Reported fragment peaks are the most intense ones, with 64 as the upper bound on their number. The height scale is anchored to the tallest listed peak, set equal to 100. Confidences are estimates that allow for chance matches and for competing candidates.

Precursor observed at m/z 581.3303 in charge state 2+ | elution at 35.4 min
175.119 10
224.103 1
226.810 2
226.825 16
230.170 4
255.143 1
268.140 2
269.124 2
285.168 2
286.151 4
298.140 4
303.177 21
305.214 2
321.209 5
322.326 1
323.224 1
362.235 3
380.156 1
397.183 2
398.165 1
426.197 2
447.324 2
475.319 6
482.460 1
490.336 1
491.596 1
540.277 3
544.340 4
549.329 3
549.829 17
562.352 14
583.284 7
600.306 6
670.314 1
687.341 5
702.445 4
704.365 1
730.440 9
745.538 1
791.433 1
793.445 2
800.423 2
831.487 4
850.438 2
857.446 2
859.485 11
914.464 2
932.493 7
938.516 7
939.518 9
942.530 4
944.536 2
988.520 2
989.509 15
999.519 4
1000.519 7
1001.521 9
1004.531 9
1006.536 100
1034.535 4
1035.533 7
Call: [+304.2071]-GLSPAEQR
Probability correct: 99%
PTMs: a TMTpro tag on the N-terminus; Chemical formula: C43[13C]7H85N13[15N]2O16; Bond coverage: 6 of 7; From protein: Adventurous gliding motility protein U (Bd0417, Q6MQP3); Species: Bdellovibrio bacteriovorus; Order not fixed by the main ion series: P4-A5
Identified fragments:
* 175.119 = y(1)
* 285.168 = y(2)-18
* 286.151 = y(2)-17
* 298.140 = int. PAE
* 303.177 = y(2)
* 305.214 = whole tag
* 362.235 = b(1)
* 426.197 = int. PAEQ
* 447.324 = a(2)
* 475.319 = b(2)
* 544.340 = b(3)-18
* 562.352 = b(3)
* 583.284 = y(5)-17
* 600.306 = y(5)
* 670.314 = y(6)-17
* 687.341 = y(6)
* 702.445 = a(5)
* 730.440 = b(5)
* 800.423 = y(7)
* 831.487 = a(6)
* 859.485 = b(6)

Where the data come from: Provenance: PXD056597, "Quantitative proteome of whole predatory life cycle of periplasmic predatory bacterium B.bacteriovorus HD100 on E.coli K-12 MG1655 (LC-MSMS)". This sample is of Bdellovibrio bacteriovorus HD100 origin. Recorded for this sample: strain: HD100 and K-12 MG1655; material: cell pellet; genotype: wild type; medium: Ca/HEPES buffer. Proteins were proteolysed with trypsin. The peptides were measured on Orbitrap Fusion Lumos.